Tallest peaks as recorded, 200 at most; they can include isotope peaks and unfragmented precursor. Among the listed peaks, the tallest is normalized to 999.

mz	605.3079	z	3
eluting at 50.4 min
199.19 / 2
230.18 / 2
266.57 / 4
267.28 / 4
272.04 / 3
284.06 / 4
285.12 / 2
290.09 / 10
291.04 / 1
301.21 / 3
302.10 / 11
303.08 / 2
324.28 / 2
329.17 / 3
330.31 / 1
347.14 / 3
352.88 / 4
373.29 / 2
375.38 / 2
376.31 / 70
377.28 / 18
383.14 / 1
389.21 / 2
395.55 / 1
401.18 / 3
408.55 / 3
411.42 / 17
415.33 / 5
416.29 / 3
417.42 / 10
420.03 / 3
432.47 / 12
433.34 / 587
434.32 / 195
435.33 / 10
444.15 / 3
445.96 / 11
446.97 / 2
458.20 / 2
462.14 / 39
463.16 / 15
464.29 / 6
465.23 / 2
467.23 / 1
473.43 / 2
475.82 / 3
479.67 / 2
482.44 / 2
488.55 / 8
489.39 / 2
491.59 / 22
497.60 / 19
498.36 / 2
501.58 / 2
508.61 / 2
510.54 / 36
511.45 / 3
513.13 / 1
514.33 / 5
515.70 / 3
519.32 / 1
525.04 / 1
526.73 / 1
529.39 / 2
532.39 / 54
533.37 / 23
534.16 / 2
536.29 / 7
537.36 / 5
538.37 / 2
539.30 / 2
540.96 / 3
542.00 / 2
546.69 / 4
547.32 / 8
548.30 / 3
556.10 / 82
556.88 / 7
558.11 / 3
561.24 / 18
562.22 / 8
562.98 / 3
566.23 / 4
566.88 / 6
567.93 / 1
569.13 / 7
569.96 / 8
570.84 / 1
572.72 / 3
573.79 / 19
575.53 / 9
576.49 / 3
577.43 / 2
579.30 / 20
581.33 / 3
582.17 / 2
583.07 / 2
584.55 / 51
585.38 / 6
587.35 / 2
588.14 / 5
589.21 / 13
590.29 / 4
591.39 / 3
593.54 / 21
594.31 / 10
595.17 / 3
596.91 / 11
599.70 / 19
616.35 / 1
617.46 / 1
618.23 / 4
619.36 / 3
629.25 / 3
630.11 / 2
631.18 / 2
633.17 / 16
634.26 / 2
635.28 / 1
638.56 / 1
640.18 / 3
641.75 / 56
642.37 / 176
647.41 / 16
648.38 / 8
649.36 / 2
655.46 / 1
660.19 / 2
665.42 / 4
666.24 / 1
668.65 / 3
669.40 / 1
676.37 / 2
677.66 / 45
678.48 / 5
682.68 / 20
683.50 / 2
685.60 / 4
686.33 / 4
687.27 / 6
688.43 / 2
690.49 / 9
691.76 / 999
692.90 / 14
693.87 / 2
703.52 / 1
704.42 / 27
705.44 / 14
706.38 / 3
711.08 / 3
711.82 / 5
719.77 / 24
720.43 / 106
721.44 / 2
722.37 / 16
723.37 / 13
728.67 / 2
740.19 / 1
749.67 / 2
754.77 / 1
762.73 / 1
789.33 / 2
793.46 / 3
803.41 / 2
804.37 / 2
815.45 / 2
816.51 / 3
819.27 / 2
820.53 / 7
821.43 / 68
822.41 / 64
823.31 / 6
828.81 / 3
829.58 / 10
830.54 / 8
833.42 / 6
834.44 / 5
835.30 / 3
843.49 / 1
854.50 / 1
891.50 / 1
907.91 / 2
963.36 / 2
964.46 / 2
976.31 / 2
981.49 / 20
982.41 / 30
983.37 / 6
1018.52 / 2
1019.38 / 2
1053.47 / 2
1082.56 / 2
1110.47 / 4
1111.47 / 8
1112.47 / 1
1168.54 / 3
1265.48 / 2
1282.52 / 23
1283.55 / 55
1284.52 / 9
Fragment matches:
376.31 → y1 +K(tmt)
433.34 → y2 +G
532.39 → y3 +V
821.43 → b5
981.49 → b6 +C(cam)
556.10 → b7++ +E
584.55 → b8++ +G
1282.52 → b9 +D
641.75 → b9++
691.76 → b10++ +V
719.77 → b11++ +G
377.28 → y1 M+1
434.32 → y2 M+1
533.37 → y3 M+1
Possible peptides:
- (tmt)-AYEEVC(cam)EGDVGK(tmt)	almost certain
Modified residues: a TMT 6/10/11-plex tag on the N-terminus, carbamidomethylation on C6 and a TMT 6/10/11-plex tag on K12
Calculated monoisotopic mass: 1812.8970 Da
Error: +2.7 ppm
Intensity explained: 61%
Protein: E3 ubiquitin-protein ligase HERC2 (HERC2, O95714)
Position in protein: 2582-2593
Precursor neutral mass: 1812.902 Da

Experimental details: Sampled organism(s): Homo sapiens. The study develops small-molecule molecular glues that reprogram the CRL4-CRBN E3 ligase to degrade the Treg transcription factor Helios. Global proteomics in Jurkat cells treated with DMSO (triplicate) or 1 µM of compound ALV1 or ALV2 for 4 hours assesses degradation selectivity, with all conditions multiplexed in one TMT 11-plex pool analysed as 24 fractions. Experimental condition: run type: fraction series; strain: Jurkat; material: cells; health: T-cell acute lymphoblastic leukemia cell line; time: 4 hours; tmt channels: vehicle (DMSO) x3, ALV1 1 µM, ALV2 1 µM; fraction: 2. Cleavage enzyme: trypsin. Precursors were fragmented using CID; instrument: Orbitrap Fusion Lumos. The fragment scans are low resolution (about ±0.5 m/z).